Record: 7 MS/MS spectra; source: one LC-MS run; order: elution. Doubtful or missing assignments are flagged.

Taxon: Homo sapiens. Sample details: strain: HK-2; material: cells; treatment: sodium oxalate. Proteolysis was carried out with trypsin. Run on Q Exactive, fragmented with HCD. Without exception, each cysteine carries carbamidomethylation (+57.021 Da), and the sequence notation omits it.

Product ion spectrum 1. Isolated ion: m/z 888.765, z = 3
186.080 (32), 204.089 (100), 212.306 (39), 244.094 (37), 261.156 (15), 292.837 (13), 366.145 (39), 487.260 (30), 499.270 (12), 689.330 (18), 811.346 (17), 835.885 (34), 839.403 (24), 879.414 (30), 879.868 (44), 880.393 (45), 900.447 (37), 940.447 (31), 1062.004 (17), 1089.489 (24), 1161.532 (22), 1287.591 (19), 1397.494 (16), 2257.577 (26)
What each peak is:
| m/z | ion |
|---|---|
| 261.16 | y2 +NK |
| 487.26 | y4 +PE |
| 1287.59 | y11 |
| 1161.53 | y20^2+ |
| 244.09 | b2 +DQ |
| 689.33 | b12^2+ |
| 1089.49 | b19^2+ |
Candidates, best first:
* DQVAEKDPTQHKEDEGEIQPENK [60%]

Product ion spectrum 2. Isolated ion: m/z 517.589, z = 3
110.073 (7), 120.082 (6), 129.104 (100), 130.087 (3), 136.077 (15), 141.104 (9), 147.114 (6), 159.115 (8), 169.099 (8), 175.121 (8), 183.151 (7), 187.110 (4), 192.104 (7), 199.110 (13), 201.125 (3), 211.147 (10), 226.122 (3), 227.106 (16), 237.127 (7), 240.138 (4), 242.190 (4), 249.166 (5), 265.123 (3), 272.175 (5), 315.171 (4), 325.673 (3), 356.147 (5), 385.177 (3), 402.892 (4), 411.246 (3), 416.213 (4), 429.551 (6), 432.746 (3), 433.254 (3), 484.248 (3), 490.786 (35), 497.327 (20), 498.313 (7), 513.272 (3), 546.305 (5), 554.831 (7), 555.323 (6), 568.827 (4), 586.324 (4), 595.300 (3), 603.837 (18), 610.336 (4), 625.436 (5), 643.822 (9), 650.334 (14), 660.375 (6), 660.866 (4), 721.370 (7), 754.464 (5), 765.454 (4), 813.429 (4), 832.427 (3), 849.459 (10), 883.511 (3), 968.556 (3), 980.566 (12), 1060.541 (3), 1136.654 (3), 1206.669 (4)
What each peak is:
| m/z | ion |
|---|---|
| 175.12 | y1 +R |
| 1060.54 | y8 |
| 595.30 | y9^2+ +E |
| 643.82 | y10^2+ +P |
| 429.55 | y10^3+ |
| 265.12 | b2 +YT |
| 237.13 | a2 |
| 136.08 | imm. Y |
Candidates, best first:
* YTPEEEQELEKR [90%]
PTMs: none | Elemental formula: C66H103N17O26 | Bond coverage: 4 of 11 | Protein's organism: Homo sapiens | Residues the ladder does not order: Y1-T2, E5-K11
Apparently also in the isolation window: LKPATDKDGKPLLPEPEEKPKPR/5 at m/z 517.50, with b2 242.19, y2 272.18, y4 497.33, y6 754.46, y7 883.51, y8 980.57, y10 1206.67

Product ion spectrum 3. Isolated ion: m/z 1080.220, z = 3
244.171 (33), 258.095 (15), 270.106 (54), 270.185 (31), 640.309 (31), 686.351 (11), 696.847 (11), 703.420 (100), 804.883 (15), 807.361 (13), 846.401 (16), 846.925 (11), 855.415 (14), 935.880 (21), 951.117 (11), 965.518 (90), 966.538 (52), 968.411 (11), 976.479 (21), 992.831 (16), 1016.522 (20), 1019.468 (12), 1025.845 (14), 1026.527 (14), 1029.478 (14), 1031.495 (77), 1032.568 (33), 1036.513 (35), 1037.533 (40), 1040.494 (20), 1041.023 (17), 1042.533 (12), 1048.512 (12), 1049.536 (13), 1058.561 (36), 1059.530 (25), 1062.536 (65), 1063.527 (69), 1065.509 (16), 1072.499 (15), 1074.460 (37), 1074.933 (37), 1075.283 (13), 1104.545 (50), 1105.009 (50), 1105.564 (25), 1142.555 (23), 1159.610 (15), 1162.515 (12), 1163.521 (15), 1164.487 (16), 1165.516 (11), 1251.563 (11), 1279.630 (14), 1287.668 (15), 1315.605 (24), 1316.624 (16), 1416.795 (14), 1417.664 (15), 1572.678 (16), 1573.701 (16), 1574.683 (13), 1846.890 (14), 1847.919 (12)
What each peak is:
| m/z | ion |
|---|---|
| 1031.50 | y9 |
| 1159.61 | y10 +K |
| 1287.67 | y11 +Q |
| 1846.89 | y16 |
| 1105.56 | y19^2+ +IHI |
| 1029.48 | b9 |
| 1142.56 | b10 +I |
| 640.31 | b11^2+ +H |
| 696.85 | b12^2+ +I |
| 804.88 | b14^2+ +SE |
| 855.42 | b15^2+ +T |
| 976.48 | b17^2+ +LE |
| 1040.49 | b18^2+ +Q |
| 1104.55 | b19^2+ +K |
| 846.40 | b15-H2O^2+ |
Candidates, best first:
* ERQEEQSAAIHISETLEQKPHFESSTVK [90%]
PTMs: none | Elemental formula: C138H220N40O50 | Bond coverage: 9 of 27 | Protein's organism: Homo sapiens | Residues the ladder does not order: E1-A9, S13-E14, L16-E17, P20-K28

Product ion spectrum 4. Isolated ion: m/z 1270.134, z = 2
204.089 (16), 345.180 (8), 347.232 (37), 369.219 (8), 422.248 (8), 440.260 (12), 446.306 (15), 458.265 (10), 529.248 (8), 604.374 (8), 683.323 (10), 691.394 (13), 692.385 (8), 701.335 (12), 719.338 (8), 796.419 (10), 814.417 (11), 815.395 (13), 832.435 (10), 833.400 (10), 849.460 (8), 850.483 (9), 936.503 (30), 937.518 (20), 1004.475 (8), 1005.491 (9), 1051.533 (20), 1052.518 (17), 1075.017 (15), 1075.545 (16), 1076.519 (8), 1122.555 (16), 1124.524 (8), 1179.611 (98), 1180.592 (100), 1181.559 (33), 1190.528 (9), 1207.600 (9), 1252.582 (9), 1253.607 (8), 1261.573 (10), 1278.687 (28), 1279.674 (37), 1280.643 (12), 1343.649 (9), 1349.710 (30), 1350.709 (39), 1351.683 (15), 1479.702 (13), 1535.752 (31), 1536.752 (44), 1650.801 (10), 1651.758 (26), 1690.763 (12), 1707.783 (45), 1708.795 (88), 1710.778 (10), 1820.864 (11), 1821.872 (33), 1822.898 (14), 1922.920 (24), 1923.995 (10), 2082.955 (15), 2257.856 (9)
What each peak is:
| m/z | ion |
|---|---|
| 347.23 | y3 +SLK |
| 446.31 | y4 +V |
| 604.37 | y6 +SA |
| 691.39 | y7 +S |
| 849.46 | y9 +GT |
| 936.50 | y10 +S |
| 1051.53 | y11 +D |
| 1122.56 | y12 +A |
| 1349.71 | y15 +AVG |
| 1535.75 | y17 +GE |
| 1650.80 | y18 +D |
| 1707.78 | y19 +G |
| 1820.86 | y20 +L |
| 458.27 | b5 |
| 719.34 | b7 +CT |
| 832.44 | b8 +L |
| 1004.48 | b10 +GD |
| 1190.53 | b12 +GE |
| 1261.57 | b13 +A |
| 1690.76 | b18 |
| 369.22 | b4-H2O |
| 701.34 | b7-H2O |
| 814.42 | b8-H2O |
| 345.18 | internal-ATTA |
| 1350.71 | y15 13C |
| 1536.75 | y17 13C |
| 1708.80 | y19 13C |
Candidates, best first:
* LATTACTLGDGEAVGADSGTSSAVSLK [99%]
PTMs: only the fixed ones | Elemental formula: C103H175N29O43S | Bond coverage: 15 of 26 | Protein's organism: Homo sapiens | Residues the ladder does not order: L1-A5, C6-T7, G11-E12, V14-G15, G19-T20, S22-A23, S25-K27

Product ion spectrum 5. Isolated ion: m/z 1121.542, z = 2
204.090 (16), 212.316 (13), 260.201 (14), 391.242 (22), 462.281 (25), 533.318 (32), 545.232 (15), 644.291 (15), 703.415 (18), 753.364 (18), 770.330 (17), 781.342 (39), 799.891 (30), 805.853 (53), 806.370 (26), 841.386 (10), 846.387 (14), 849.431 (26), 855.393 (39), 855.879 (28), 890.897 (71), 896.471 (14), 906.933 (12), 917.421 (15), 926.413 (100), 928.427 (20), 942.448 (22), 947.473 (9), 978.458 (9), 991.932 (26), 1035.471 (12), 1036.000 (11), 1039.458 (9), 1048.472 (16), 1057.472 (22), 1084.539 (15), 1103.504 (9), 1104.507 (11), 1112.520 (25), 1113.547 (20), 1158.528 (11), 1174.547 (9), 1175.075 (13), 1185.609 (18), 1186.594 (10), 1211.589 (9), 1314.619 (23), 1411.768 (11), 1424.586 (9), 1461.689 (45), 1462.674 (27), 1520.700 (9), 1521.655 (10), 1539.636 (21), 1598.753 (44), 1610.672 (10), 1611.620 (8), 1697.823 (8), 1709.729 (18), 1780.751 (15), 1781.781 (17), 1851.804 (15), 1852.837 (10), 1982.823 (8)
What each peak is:
| m/z | ion |
|---|---|
| 260.20 | y2 +LK |
| 391.24 | y3 +M |
| 462.28 | y4 +A |
| 533.32 | y5 +A |
| 703.42 | y7 +AV |
| 947.47 | y9 +ED |
| 1084.54 | y10 +H |
| 1185.61 | y11 +T |
| 1314.62 | y12 +E |
| 1461.69 | y13 +F |
| 1598.75 | y14 +H |
| 799.89 | y14^2+ |
| 1697.82 | y15 +V |
| 849.43 | y15^2+ |
| 906.93 | y16^2+ +D |
| 942.45 | y17^2+ +A |
| 1035.47 | y19^2+ +GE |
| 644.29 | b7 |
| 781.34 | b8 +H |
| 928.43 | b9 +F |
| 1057.47 | b10 +E |
| 1158.53 | b11 +T |
| 1424.59 | b13 +HE |
| 1539.64 | b14 +D |
| 770.33 | b14^2+ |
| 1610.67 | b15 +A |
| 805.85 | b15^2+ |
| 1709.73 | b16 +V |
| 1780.75 | b17 +A |
| 890.90 | b17^2+ |
| 1851.80 | b18 +A |
| 926.41 | b18^2+ |
| 1982.82 | b19 +M |
| 991.93 | b19^2+ |
| 1048.47 | b20^2+ +L |
| 1039.46 | b10-H2O |
| 917.42 | b18-H2O^2+ |
| 1112.52 | precursor-H2O^2+ |
Candidates, best first:
* ATGEADVHFETHEDAVAAMLK [99%]
PTMs: none | Elemental formula: C96H148N26O34S | Bond coverage: 18 of 20 | Protein's organism: Homo sapiens | Residues the ladder does not order: A1-T2, G3-E4

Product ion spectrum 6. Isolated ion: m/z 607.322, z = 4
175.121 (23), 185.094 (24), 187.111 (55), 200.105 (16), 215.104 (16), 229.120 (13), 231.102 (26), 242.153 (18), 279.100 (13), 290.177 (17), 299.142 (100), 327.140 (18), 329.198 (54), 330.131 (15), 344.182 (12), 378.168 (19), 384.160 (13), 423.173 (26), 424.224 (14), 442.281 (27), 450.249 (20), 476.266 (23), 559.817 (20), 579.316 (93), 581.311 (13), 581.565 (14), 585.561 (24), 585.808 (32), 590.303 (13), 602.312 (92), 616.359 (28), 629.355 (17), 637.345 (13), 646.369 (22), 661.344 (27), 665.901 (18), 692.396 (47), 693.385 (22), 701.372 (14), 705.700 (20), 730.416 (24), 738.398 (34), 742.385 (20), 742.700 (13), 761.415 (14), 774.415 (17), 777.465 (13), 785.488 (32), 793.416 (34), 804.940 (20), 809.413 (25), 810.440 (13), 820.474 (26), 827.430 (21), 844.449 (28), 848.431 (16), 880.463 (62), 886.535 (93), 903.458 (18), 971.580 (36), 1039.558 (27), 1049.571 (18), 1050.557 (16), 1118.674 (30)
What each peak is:
| m/z | ion |
|---|---|
| 175.12 | y1 +R |
| 329.20 | y3 +PG |
| 442.28 | y4 +L |
| 290.18 | y5^2+ +H |
| 820.47 | y7 +QI |
| 646.37 | y11^2+ |
| 585.56 | y21^4+ |
| 185.09 | b2 +SP |
| 585.81 | y21^4+ 13C |
Candidates, best first:
* SPQDDASSPHLQVMLQIHLPGR [90%]
PTMs: none | Elemental formula: C104H168N32O33S | Bond coverage: 8 of 21 | Protein's organism: Homo sapiens | Residues the ladder does not order: Q3-L11, Q12-L15, Q16-I17, P20-G21

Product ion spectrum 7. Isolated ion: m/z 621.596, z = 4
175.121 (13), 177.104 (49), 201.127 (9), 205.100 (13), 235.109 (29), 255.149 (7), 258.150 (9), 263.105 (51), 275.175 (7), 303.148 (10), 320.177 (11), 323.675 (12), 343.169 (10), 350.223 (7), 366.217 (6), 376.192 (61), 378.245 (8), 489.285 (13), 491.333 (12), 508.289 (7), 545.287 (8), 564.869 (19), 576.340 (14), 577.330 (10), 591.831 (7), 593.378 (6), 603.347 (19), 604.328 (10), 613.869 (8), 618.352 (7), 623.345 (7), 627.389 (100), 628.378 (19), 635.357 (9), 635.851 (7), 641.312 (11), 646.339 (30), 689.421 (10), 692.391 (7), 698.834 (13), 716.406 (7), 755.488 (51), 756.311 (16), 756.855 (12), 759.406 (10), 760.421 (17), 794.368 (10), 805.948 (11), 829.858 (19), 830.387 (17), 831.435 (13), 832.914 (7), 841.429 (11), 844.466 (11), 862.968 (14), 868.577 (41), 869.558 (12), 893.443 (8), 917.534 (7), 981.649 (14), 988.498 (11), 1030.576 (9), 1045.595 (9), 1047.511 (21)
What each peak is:
| m/z | ion |
|---|---|
| 275.18 | y2 +QK |
| 576.34 | y5 +STI |
| 689.42 | y6 +L |
| 917.53 | y8 +DI |
| 1045.60 | y9 +Q |
| 591.83 | y10^2+ +H |
| 635.36 | y11^2+ +S |
| 805.95 | y14^2+ +DLI |
| 862.97 | y15^2+ +N |
| 320.18 | b2 +YR |
| 545.29 | b4 +PQ |
| 646.34 | b5 +T |
| 323.68 | b5^2+ |
| 759.41 | b6 +L |
| 988.50 | b8 +ND |
| 841.43 | b14^2+ |
| 258.15 | y2-NH3 |
| 303.15 | b2-NH3 |
| 832.91 | b14-NH3^2+ |
Candidates, best first:
* YRPQTLNDLISHQDILSTIQK [99%]
PTMs: none | Elemental formula: C109H179N31O35 | Bond coverage: 14 of 20 | Protein's organism: Homo sapiens | Residues the ladder does not order: Y1-R2, P3-Q4, S17-I19, Q20-K21